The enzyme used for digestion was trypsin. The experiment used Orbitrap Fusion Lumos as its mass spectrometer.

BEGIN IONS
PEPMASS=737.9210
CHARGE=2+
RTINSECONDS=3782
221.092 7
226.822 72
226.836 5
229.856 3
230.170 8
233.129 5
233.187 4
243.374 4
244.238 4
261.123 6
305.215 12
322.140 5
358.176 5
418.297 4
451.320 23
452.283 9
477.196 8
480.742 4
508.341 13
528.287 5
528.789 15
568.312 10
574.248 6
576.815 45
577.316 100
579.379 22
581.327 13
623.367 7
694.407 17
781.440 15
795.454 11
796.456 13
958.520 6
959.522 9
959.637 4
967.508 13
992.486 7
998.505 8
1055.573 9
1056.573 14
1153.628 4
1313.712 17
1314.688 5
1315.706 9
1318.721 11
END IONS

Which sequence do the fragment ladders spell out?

The neutral mass calculated from the precursor m/z 737.9210 and charge 2+ is 1473.827 Da.

y series read C-terminus first; origin at water plus a proton (19.018):
y1 451.320: +432.302 = K(+304.21)
y2 508.341: +57.021 = G
y3 623.367: +115.026 = D
From the end of the y ladder to the whole peptide (MH+): 851.47 = an unresolved gap

For the b series, read from the N-terminus and start from a proton (1.007):
b1 452.283: +451.276 = F with the terminal +304.21
b2 581.327: +129.044 = E
b3 694.407: +113.080 = L/I
b4 781.440: +87.033 = S
b ion 967.508: +186.068 = a gap, perhaps W, or A + D, or E + G
From: last b ion; to: whole peptide (MH+ - H2O); difference: 489.32 = a gap, perhaps G + K(+304.21)

Joining the ladders at b 781.440 and y 623.367: 71.04 = A

(tmtpro)-FEISADGK(tmtpro) is the matched peptide, and its calculated mass is 1473.832 Da. Note that the steps do not separate L from I.

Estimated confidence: 99%
Fragment matches: 451.320 y1, 694.407 b3, 781.440 b4, 581.327 b2, 967.508 b6, 508.341 y2, 305.215 cleaved tag, 452.283 b1, 623.367 y3